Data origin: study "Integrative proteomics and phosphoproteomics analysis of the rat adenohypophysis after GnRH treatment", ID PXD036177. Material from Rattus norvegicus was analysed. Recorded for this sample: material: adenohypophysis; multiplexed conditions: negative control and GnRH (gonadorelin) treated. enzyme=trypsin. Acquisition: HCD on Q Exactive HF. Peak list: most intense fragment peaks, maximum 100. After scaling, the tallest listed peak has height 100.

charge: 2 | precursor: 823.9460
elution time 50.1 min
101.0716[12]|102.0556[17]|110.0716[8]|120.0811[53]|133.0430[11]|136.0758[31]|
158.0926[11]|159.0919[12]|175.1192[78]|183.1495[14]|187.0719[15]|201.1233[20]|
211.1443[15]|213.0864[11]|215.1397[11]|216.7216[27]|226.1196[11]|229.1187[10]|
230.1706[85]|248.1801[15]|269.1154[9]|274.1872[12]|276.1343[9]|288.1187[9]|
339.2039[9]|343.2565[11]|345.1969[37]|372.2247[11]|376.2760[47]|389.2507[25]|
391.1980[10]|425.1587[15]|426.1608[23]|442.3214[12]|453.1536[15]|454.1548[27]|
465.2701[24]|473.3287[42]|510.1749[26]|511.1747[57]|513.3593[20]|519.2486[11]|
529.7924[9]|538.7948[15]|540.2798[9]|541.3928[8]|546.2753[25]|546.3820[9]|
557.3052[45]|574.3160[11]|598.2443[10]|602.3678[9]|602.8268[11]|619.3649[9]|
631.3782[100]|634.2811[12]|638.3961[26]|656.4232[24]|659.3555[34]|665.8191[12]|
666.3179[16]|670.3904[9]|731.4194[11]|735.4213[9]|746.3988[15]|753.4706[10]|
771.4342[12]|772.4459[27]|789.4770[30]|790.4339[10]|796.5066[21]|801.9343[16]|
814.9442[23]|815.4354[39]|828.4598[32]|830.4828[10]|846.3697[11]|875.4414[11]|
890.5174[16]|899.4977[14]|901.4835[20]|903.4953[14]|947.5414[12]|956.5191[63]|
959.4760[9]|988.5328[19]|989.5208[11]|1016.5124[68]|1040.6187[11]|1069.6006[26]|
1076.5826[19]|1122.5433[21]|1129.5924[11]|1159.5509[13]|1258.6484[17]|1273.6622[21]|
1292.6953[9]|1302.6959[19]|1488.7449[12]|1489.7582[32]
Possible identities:
1) [TMT6plex]-N[Deamidated]SNILEDLETLR (prob. 99%)
Formula: C67[13C]4H120N17[15N]O26 | Precursor error: +3.0 ppm | Bonds covered: 9 of 11 | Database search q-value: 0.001 | Order taken from the database: S2-N3, T10-L11
Fragment ions: 102.0556 is immonium E; 158.0926 is y1-NH3; 175.1192 is y1; 230.1706 is cleaved tag; 345.1969 is b1; 372.2247 is y3-NH3; 389.2507 is y3; 546.2753 is b3; 631.3782 is y5; 659.3555 is b4; 746.3988 is y6; 772.4459 is b5; 814.9442 is parent-H2O^2+; 815.4354 is parent-NH3^2+; 875.4414 is y7; 901.4835 is b6; 988.5328 is y8; 1016.5124 is b7; 1129.5924 is b8; 1258.6484 is b9; 1302.6959 is y11